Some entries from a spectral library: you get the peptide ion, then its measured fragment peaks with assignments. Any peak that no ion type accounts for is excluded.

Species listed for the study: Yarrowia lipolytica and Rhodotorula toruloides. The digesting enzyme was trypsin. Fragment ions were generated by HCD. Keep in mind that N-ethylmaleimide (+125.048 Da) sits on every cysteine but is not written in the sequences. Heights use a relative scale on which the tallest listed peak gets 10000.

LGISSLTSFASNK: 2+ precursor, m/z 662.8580
120.079 | 389 (F immonium)
129.101 | 528 (y1-H2O)
143.116 | 595 (a2)
147.111 | 274 (y1)
171.111 | 892 (b2)
173.127 | 314 (int. IS-CO)
201.122 | 716 (int. IS)
240.132 | 214 (int. GIS-H2O)
244.129 | 164 (y2-NH3)
258.143 | 703 (int. GIS)
261.154 | 698 (y2)
270.143 | 333 (int. ISS-H2O)
284.195 | 1129 (b3)
288.155 | 147 (int. ISS)
327.165 | 514 (y6 2+)
343.234 | 174 (a4)
345.175 | 313 (int. GISS)
348.186 | 1492 (y3)
353.217 | 875 (b4-H2O)
371.227 | 714 (b4)
419.223 | 1212 (y4)
430.263 | 313 (a5)
440.249 | 956 (b5-H2O)
458.258 | 772 (b5)
468.740 | 490 (y9-H2O 2+)
543.350 | 295 (a6)
553.333 | 450 (b6-H2O)
566.291 | 875 (y5)
568.797 | 232 (y11-H2O 2+)
571.339 | 238 (b6)
577.802 | 382 (y11 2+)
597.310 | 155 (y12-H2O 2+)
653.323 | 2406 (y6)
653.851 | 1089 (precursor-H2O 2+)
654.345 | 532 (precursor-NH3 2+)
672.389 | 194 (b7)
754.370 | 5522 (y7)
867.455 | 2585 (y8)
936.475 | 293 (y9-H2O)
954.486 | 4875 (y9)
1023.511 | 844 (y10-H2O)
1041.517 | 10000 (y10)
1154.599 | 662 (y11)
1211.625 | 1718 (y12)
Est. probability: 99%

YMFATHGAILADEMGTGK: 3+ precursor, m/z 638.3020
110.071 | 487 (H immonium)
120.080 | 853 (F immonium)
129.102 | 433 (y1-H2O)
136.075 | 3245 (Y immonium)
147.112 | 328 (y1)
204.133 | 457 (y2)
219.112 | 4236 (int. FA)
267.116 | 4473 (a2)
295.111 | 1632 (b2)
305.182 | 423 (y3)
362.203 | 616 (y4)
440.189 | 303 (b8 2+)
493.244 | 1193 (y5)
622.288 | 1056 (y6)
650.322 | 1633 (y13 2+)
700.845 | 1064 (y14 2+)
727.356 | 263 (y15-H2O 2+)
736.363 | 1334 (y15 2+)
737.312 | 2388 (y7)
790.339 | 253 (b7-H2O)
800.895 | 879 (y16-H2O 2+)
808.350 | 4363 (b7)
809.897 | 10000 (y16 2+)
866.420 | 239 (y17-H2O 2+)
875.417 | 2781 (y17 2+)
879.380 | 2213 (b8)
921.434 | 2250 (y9)
992.464 | 2732 (b9)
1034.513 | 729 (y10)
1105.551 | 860 (b10)
1162.573 | 1862 (y12)
1299.631 | 293 (y13)
Est. probability: 99%

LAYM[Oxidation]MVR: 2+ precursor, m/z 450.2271
136.075 | 10000 (Y immonium)
157.133 | 3425 (a2)
175.118 | 1748 (y1)
185.128 | 1428 (b2)
326.168 | 922 (y5-CH4SO 2+)
358.166 | 1536 (y5 2+)
405.228 | 1650 (y3)
552.263 | 2408 (y4)
651.328 | 3665 (y5-CH4SO)
715.326 | 5166 (y5)
722.367 | 2144 (y6-CH4SO)
786.362 | 3540 (y6)
Est. probability: 95%

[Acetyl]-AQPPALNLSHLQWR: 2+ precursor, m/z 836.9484
114.054 | 306 (b1)
175.118 | 129 (y1)
214.118 | 102 (a2)
242.112 | 825 (b2)
266.149 | 358 (int. PPA)
339.165 | 212 (b3)
361.197 | 186 (y2)
379.233 | 251 (int. PPAL)
489.256 | 204 (y3)
493.276 | 181 (int. PPALN)
602.340 | 188 (y4)
606.363 | 118 (int. PPALNL)
667.869 | 844 (y11 2+)
707.883 | 408 (y12-NH3 2+)
716.396 | 10000 (y12 2+)
739.401 | 274 (y5)
771.420 | 392 (y13-H2O 2+)
771.914 | 727 (y13-NH3 2+)
826.431 | 544 (y6)
939.513 | 349 (y7)
1053.557 | 896 (y8)
1166.639 | 474 (y9)
1237.670 | 269 (y10)
1334.732 | 1661 (y11)
1414.754 | 118 (y12-NH3)
1431.782 | 2024 (y12)
Est. probability: 99%